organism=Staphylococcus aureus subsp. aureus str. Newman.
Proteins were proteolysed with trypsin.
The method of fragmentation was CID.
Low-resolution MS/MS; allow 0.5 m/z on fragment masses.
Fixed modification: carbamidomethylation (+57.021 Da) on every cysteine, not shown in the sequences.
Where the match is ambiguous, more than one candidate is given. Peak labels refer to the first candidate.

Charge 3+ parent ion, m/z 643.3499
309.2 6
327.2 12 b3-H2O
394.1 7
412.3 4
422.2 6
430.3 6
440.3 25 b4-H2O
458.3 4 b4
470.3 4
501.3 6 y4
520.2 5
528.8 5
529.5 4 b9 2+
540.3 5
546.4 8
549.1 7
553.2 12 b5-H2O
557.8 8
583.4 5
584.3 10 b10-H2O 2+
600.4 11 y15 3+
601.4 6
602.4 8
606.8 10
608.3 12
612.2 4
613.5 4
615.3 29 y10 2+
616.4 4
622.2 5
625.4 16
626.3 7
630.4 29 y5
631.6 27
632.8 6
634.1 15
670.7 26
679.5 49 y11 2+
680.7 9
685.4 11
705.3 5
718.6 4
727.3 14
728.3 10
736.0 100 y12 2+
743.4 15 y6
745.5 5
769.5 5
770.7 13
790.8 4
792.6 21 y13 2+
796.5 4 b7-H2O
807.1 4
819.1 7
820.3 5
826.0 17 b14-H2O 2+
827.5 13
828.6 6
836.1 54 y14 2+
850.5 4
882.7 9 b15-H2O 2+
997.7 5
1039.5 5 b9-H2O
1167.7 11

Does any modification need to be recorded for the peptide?
No modifications to list.

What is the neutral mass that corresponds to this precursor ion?
Neutral mass: 1927.028 Da; formula: (m/z − 1.00728) × 3.

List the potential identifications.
{"EQSLLQDDKQIEQIIK": "99%"}